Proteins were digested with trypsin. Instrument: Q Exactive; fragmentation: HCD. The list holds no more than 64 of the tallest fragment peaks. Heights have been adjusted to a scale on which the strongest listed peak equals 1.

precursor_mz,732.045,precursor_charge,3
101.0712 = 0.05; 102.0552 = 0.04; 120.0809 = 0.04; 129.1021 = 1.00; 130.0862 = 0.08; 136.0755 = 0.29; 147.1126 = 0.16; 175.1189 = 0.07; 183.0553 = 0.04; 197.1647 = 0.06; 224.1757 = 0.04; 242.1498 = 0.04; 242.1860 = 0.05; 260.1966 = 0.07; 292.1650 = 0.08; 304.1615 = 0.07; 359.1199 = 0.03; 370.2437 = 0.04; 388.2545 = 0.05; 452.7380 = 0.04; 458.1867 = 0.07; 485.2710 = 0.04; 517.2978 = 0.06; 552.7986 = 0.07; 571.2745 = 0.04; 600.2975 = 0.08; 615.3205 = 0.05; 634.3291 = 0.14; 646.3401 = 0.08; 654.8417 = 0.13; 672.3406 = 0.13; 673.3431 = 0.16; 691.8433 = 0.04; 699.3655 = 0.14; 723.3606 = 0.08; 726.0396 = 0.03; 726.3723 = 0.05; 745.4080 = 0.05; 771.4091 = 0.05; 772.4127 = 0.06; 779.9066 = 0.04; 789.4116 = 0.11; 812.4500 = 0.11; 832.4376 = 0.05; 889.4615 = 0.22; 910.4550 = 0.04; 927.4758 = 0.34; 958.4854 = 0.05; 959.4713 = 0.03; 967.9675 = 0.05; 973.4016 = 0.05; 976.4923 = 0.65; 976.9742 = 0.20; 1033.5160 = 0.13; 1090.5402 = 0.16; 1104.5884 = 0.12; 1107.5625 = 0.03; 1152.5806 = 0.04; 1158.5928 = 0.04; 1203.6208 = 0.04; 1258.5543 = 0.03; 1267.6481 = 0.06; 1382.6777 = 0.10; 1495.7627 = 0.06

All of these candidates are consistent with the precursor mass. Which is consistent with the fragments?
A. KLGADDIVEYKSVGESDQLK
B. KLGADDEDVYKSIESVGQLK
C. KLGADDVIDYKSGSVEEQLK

C, namely KLGADDVIDYKSGSVEEQLK. In terms of matched b and y ions, the counts are 13 for A, 10 for B and 27 for C.

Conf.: 99%
Ion assignments: {"y1": 147.1126, "y2": 260.1966, "y3": 388.2545, "y4": 517.2978, "y5": 646.3401, "y6": 745.4080, "y7": 832.4376, "y8": 889.4615, "y9": 976.4923, "y10": 1104.5884, "y10++": 552.7986, "y11": 1267.6481, "y11++": 634.3291, "y12": 1382.6777, "y12++": 691.8433, "y13": 1495.7627, "y18++": 976.9742, "y19++": 1033.5160, "b2": 242.1860, "b4": 370.2437, "b5": 485.2710, "b6": 600.2975, "b7": 699.3655, "b8": 812.4500, "b9": 927.4758, "b10": 1090.5402, "b18++": 967.9675, "y1-H2O": 129.1021, "y1-NH3": 130.0862, "y9-H2O": 958.4854, "y9-NH3": 959.4713, "y14-NH3++": 789.4116, "b2-H2O": 224.1757, "b9-NH3": 910.4550, "prec-H2O+++": 726.0396, "prec-NH3+++": 726.3723, "internal QL": 242.1498, "internal YK": 292.1650, "internal GADD": 359.1199, "imm Q": 101.0712, "imm E": 102.0552, "imm Y": 136.0755}